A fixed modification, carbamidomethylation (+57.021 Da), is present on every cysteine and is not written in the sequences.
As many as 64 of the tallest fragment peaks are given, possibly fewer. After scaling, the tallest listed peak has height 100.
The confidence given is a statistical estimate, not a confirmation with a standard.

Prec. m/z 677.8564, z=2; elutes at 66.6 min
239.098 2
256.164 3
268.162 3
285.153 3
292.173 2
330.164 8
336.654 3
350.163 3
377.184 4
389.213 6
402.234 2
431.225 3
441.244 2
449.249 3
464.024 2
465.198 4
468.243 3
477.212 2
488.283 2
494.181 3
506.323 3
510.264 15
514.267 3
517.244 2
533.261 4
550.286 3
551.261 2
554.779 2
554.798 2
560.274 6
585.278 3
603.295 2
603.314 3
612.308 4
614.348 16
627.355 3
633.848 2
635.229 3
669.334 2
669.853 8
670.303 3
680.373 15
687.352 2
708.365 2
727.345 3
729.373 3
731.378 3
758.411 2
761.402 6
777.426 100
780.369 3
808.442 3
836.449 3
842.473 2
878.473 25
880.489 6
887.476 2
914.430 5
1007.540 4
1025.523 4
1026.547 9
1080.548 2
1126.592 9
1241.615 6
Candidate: IDTFTPGIYATR
Estimated confidence: 99%
Elemental formula: C62H95N15O19; Precursor error: +4.0 ppm; Matched intensity: 58%; Cleavages seen: 7 of 11; From protein: Transcription elongation factor spt4 (spt4, Q9P7K8); Position in protein: 65-76; Taxon: Schizosaccharomyces pombe
Fragment annotation: b3 at 330.164, y7^2 at 389.213, y8-NH3^2 at 431.225, internal DTFT at 465.198, y4 at 510.264, y10-H2O^2 at 554.798, b5-H2O at 560.274, internal PGIYAT at 603.314, y11-H2O^2 at 612.308, precursor-NH3^2 at 669.334, y6 at 680.373, y7 at 777.426, y8 at 878.473, y9-H2O at 1007.540, y9 at 1025.523, y10 at 1126.592, y11 at 1241.615

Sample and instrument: The sample originates from Schizosaccharomyces pombe 927. The sample: material: mitochondria; extract: anti-cMyc immunoprecipitate. The protease used was trypsin. Spectrometer: timsTOF Pro.